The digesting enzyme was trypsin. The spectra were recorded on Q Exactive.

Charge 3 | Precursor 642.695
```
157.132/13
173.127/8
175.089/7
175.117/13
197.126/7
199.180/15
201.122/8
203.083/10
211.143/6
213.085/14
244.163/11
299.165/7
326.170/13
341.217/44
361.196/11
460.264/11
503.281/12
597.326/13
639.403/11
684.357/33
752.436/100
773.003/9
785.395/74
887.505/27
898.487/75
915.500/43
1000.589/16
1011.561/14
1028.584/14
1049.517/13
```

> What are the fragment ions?
173.127 = int(SL-CO) | 175.117 = y1 | 201.122 = int(SL) | 211.143 = int(PI) | 299.165 = y4^2 | 361.196 = y2 | 460.264 = y3 | 597.326 = y4 | 684.357 = y5 | 752.436 = b7 | 785.395 = y6 | 887.505 = a8 | 898.487 = y7 | 915.500 = b8 | 1000.589 = a9 | 1011.561 = y8 | 1028.584 = b9

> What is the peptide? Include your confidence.
RPIASLNYLLTSHVWR
How sure: 99%

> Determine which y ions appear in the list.
y1, y2, y3, y4, y5, y6, y7 and y8.